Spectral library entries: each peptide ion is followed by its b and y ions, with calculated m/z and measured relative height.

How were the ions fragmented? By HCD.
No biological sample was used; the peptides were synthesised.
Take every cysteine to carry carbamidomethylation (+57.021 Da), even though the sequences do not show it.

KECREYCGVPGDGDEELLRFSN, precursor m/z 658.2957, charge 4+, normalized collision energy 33
peak 133.061 0.42 [y1] | peak 220.093 0.17 [y2] | peak 318.677 0.02 [y5(2+)] | peak 352.163 0.02 [b5(2+)] | peak 367.161 0.08 [y3] | peak 375.219 0.05 [y6(2+)] |
peak 513.710 0.04 [b7(2+)] | peak 523.262 0.45 [y4] | peak 542.221 0.25 [b8(2+)] | peak 591.755 1.00 [b9(2+)] | peak 636.346 0.88 [y5] | peak 640.282 0.06 [b10(2+)] |
peak 668.792 0.05 [b11(2+)] | peak 703.319 0.03 [b5] | peak 726.306 0.15 [b12(2+)] | peak 749.430 0.54 [y6] | peak 754.816 0.08 [b13(2+)] | peak 755.341 0.09 [b19(3+)] |
peak 812.330 0.38 [b14(2+)] | peak 876.851 0.21 [b15(2+)] | peak 878.473 0.26 [y7] | peak 941.373 0.24 [b16(2+)] | peak 997.915 0.03 [b17(2+)] | peak 1007.516 0.05 [y8] |
peak 1026.413 0.04 [b7] | peak 1083.435 0.12 [b8] | peak 1182.503 0.56 [b9]

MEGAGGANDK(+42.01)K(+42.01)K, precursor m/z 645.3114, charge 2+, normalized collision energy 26
peak 147.113 0.15 [y1] | peak 261.090 0.55 [b2] | peak 317.218 0.11 [y2] | peak 318.112 0.42 [b3] | peak 389.149 0.23 [b4] | peak 422.730 0.03 [y7(2+)] |
peak 446.170 0.05 [b5] | peak 451.241 0.18 [y8(2+)] | peak 486.759 0.06 [y9(2+)] | peak 487.324 0.11 [y3] | peak 503.192 0.02 [b6] | peak 515.270 0.43 [y10(2+)] |
peak 574.229 0.04 [b7] | peak 579.791 0.18 [y11(2+)] | peak 602.351 0.11 [y4] | peak 688.272 0.02 [b8] | peak 716.394 0.28 [y5] | peak 787.431 0.16 [y6] |
peak 803.299 0.03 [b9] | peak 844.452 0.33 [y7] | peak 901.474 1.00 [y8] | peak 972.511 0.18 [y9] | peak 1029.532 0.95 [y10] | peak 1143.510 0.04 [b11] |
peak 1158.575 0.09 [y11]

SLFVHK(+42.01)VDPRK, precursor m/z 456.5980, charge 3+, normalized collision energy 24
peak 200.637 0.08 [y3(2+)] | peak 201.123 0.18 [b2] | peak 348.192 0.02 [b3] | peak 392.737 0.01 [y6(2+)] | peak 400.267 0.46 [y3] | peak 461.267 0.15 [y7(2+)] |
peak 510.801 0.15 [y8(2+)] | peak 515.294 0.02 [y4] | peak 584.335 1.00 [y9(2+)] | peak 614.362 0.02 [y5] | peak 640.877 0.04 [y10(2+)] | peak 784.468 0.03 [y6] |
peak 921.526 0.02 [y7] | peak 968.520 0.02 [b8]

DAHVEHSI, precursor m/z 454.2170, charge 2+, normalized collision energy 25
peak 110.071 0.21 [immonium H] | peak 132.102 0.07 [y1] | peak 187.071 0.06 [b2] | peak 219.134 0.46 [y2] | peak 324.130 0.39 [b3] | peak 345.154 0.57 [b6(2+)] |
peak 356.193 0.13 [y3] | peak 361.185 1.00 [y6(2+)] | peak 388.670 0.77 [b7(2+)] | peak 396.704 0.32 [y7(2+)] | peak 423.199 0.13 [b4] | peak 485.235 0.12 [y4] |
peak 552.241 0.21 [b5] | peak 584.304 0.32 [y5] | peak 689.300 0.29 [b6] | peak 721.363 0.13 [y6] | peak 776.332 0.07 [b7]

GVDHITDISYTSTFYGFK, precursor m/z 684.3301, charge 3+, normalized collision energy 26
peak 147.113 0.07 [y1] | peak 157.097 0.02 [b2] | peak 294.181 0.04 [y2] | peak 351.203 0.15 [y3] | peak 369.674 0.03 [b7(2+)] | peak 409.183 0.06 [b4] |
peak 425.211 0.03 [y7(2+)] | peak 426.217 0.04 [b8(2+)] | peak 469.733 0.18 [b9(2+)] | peak 475.735 0.07 [y8(2+)] | peak 514.266 0.16 [y4] | peak 522.267 0.14 [b5] |
peak 551.264 0.09 [b10(2+)] | peak 557.266 0.05 [y9(2+)] | peak 601.788 0.15 [b11(2+)] | peak 623.315 0.07 [b6] | peak 661.334 0.22 [y5] | peak 738.342 0.50 [b7] |
peak 762.382 0.46 [y6] | peak 849.414 0.88 [y7] | peak 851.426 0.54 [b8] | peak 938.458 0.49 [b9] | peak 950.462 1.00 [y8] | peak 1101.521 0.15 [b10] |
peak 1113.525 0.29 [y9] | peak 1200.557 0.09 [y10] | peak 1202.569 0.03 [b11] | peak 1700.780 0.01 [b15]

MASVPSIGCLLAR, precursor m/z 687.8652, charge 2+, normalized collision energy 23
peak 203.085 0.06 [b2] | peak 246.156 0.02 [y2] | peak 290.117 0.09 [b3] | peak 389.185 0.18 [b4] | peak 493.776 0.36 [y9(2+)] | peak 543.310 0.05 [y10(2+)] |
peak 586.826 0.02 [y11(2+)] | peak 686.354 0.01 [b7] | peak 689.376 0.09 [y6] | peak 802.460 0.02 [y7] | peak 889.492 0.03 [y8] | peak 986.545 1.00 [y9] |
peak 1085.614 0.02 [y10] | peak 1172.646 0.04 [y11]

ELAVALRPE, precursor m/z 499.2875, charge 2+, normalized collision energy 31
peak 148.060 0.09 [y1] | peak 243.134 0.22 [b2] | peak 245.113 0.11 [y2] | peak 314.171 0.16 [b3] | peak 342.706 0.03 [y6(2+)] | peak 401.214 0.09 [y3] |
peak 413.239 0.02 [b4] | peak 514.298 0.31 [y4] | peak 585.336 1.00 [y5] | peak 684.404 0.37 [y6] | peak 753.462 0.03 [b7] | peak 755.441 0.56 [y7]